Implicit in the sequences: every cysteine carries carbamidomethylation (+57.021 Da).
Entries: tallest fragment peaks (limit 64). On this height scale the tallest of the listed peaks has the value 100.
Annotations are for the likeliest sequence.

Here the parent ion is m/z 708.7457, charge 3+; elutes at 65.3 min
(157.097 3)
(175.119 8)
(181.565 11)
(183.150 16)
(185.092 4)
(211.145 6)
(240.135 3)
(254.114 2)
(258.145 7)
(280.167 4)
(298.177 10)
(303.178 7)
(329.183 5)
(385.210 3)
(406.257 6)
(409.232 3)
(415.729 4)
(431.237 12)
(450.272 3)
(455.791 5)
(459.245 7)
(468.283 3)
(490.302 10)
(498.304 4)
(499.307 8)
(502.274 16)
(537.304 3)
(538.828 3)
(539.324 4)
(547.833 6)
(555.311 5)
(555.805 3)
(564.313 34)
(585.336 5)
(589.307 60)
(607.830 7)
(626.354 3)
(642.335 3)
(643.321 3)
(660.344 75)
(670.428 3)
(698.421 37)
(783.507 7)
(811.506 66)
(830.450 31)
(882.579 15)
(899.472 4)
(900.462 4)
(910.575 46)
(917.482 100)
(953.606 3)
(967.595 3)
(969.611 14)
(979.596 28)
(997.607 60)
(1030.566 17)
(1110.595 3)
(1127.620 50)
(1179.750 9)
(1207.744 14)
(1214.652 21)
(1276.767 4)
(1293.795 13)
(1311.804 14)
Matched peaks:
| m/z | ion |
|---|---|
| 175.119 | y1 +R |
| 303.178 | y2 +Q |
| 431.237 | y3 +Q |
| 502.274 | y4 +A |
| 589.307 | y5 +S |
| 660.344 | y6 +A |
| 830.450 | y7 +K(ac) |
| 415.729 | y7^2 |
| 917.482 | y8 +S |
| 459.245 | y8^2 |
| 1030.566 | y9 +I |
| 1127.620 | y10 +P |
| 564.313 | y10^2 |
| 1214.652 | y11 +S |
| 607.830 | y11^2 |
| 498.304 | b4 |
| 585.336 | b5 +S |
| 698.421 | b6 +L |
| 811.506 | b7 +L |
| 406.257 | b7^2 |
| 910.575 | b8 +V |
| 455.791 | b8^2 |
| 997.607 | b9 +S |
| 499.307 | b9^2 |
| 547.833 | b10^2 +P |
| 1207.744 | b11 +I |
| 642.335 | y6-18 |
| 643.321 | y6-17 |
| 899.472 | y8-18 |
| 900.462 | y8-17 |
| 1110.595 | y10-17 |
| 555.311 | y10-18^2 |
| 555.805 | y10-17^2 |
| 979.596 | b9-18 |
| 490.302 | b9-18^2 |
| 538.828 | b10-18^2 |
| 539.324 | b10-17^2 |
| 1276.767 | b12-18 |
| 670.428 | a6 |
| 783.507 | a7 |
| 882.579 | a8 |
| 969.611 | a9 |
| 1179.750 | a11 |
| 157.097 | internal SP-28 |
| 183.150 | internal PI-28 |
| 185.092 | internal SP |
| 211.145 | internal PI |
| 240.135 | internal SK(ac)-18 |
| 258.145 | internal SK(ac) |
| 280.167 | internal SPI-18 |
| 298.177 | internal SPI |
| 329.183 | internal SK(ac)A |
| 385.210 | internal SPIS |
| 468.283 | internal PISK(ac) |
| 626.354 | internal PISK(ac)AS |
Peptide matches: {"IRVESLLVSPISK(ac)ASAQQR": 0.99}
Mods: acetylation on K13; Elemental formula: C92H162N28O29; Mass error: +4.2 ppm; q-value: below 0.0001; Source protein: Pre-mRNA-splicing factor ATP-dependent RNA helicase PRP43 (PRP43, P53131); Precursor neutral mass: 2123.215 Da

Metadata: Origin (species): Saccharomyces cerevisiae. Protease for the digest: trypsin. Fragmentation: HCD; instrument: Orbitrap Eclipse.